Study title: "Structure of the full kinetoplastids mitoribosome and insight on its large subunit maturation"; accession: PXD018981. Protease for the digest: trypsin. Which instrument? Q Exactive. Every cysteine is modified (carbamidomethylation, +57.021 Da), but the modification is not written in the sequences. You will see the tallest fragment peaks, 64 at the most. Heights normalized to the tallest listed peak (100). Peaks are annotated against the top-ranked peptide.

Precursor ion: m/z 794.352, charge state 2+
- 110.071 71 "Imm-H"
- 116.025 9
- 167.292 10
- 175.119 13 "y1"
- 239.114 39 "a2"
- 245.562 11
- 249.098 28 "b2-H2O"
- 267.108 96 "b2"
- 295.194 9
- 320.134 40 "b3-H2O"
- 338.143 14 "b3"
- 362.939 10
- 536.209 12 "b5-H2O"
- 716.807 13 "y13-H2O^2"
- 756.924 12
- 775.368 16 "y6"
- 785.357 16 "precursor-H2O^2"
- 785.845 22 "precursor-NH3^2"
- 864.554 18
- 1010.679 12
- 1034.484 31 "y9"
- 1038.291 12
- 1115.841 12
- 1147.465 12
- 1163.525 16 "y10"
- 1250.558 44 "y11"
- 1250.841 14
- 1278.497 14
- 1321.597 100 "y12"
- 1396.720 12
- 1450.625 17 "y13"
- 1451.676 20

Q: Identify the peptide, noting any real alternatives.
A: HEASESATHFMGQR
Assignment confidence: firm, 99%

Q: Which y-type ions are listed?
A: y1, y6, y9, y10, y11, y12 and y13.

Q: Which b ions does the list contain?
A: b2 and b3.